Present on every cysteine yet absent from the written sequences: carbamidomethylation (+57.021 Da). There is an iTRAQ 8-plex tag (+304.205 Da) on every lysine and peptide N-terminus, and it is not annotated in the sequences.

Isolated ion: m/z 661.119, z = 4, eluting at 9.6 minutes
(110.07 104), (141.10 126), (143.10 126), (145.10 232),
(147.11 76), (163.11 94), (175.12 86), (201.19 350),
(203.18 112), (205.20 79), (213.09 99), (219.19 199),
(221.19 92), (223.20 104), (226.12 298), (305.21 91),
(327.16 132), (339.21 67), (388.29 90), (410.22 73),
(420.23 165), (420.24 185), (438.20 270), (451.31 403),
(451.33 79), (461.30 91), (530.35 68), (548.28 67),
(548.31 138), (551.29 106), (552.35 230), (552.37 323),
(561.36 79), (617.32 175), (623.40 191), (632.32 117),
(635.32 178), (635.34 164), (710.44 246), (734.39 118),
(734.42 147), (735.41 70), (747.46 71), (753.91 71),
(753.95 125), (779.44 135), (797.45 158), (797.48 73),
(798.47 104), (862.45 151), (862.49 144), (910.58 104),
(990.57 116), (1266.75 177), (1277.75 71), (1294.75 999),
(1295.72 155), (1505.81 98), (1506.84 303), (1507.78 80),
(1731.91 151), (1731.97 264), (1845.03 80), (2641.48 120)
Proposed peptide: DQSVQKPDPQLSSATK (confident, 99%)
Modified residues: only the fixed ones
Formula: C93[13C]21H193N30[15N]3O37
Backbone bonds with an ion: 12 of 15
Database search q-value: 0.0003
Protein: Low-temperature-induced 65 kDa protein (Ahy_A09g042483, A0A445BG34)
Position in protein: 368-383
Organism: Arachis hypogaea
Order not fixed by the main ion series: S3-V4, P7-D8, P9-Q10
Peak identities:
(110.07 104) <unknown>, (141.10 126) <unknown>, (143.10 126) <unknown>, (145.10 232) <unknown>,
(147.11 76) <unknown>, (163.11 94) <unknown>, (175.12 86) <unknown>, (201.19 350) <unknown>,
(203.18 112) <unknown>, (205.20 79) <unknown>, (213.09 99) <unknown>, (219.19 199) <unknown>,
(221.19 92) <unknown>, (223.20 104) <unknown>, (226.12 298) <unknown>, (305.21 91) <whole tag>,
(327.16 132) <unknown>, (339.21 67) <unknown>, (388.29 90) <unknown>, (410.22 73) <unknown>,
(420.23 165) <unknown>, (420.24 185) <b(1)>, (438.20 270) <unknown>, (451.31 403) <y(1)>,
(451.33 79) <unknown>, (461.30 91) <unknown>, (530.35 68) <unknown>, (548.28 67) <unknown>,
(548.31 138) <b(2)>, (551.29 106) <unknown>, (552.35 230) <unknown>, (552.37 323) <y(2)>,
(561.36 79) <unknown>, (617.32 175) <b(3)-18>, (623.40 191) <y(3)>, (632.32 117) <unknown>,
(635.32 178) <unknown>, (635.34 164) <unknown>, (710.44 246) <y(4)>, (734.39 118) <b(4)>,
(734.42 147) <unknown>, (735.41 70) <unknown>, (747.46 71) <internal SVQK>, (753.91 71) <b(8)^2+>,
(753.95 125) <unknown>, (779.44 135) <y(5)-18>, (797.45 158) <unknown>, (797.48 73) <unknown>,
(798.47 104) <unknown>, (862.45 151) <b(5)>, (862.49 144) <unknown>, (910.58 104) <unknown>,
(990.57 116) <unknown>, (1266.75 177) <a(6)>, (1277.75 71) <b(6)-17>, (1294.75 999) <b(6)>,
(1295.72 155) <unknown>, (1505.81 98) <unknown>, (1506.84 303) <b(8)>, (1507.78 80) <unknown>,
(1731.91 151) <unknown>, (1731.97 264) <b(10)>, (1845.03 80) <b(11)>, (2641.48 120) <prec>

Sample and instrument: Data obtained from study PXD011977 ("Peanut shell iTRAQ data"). The sample was prepared from Arachis hypogaea. Proteolysis: trypsin. Instrument for these spectra: TripleTOF 5600.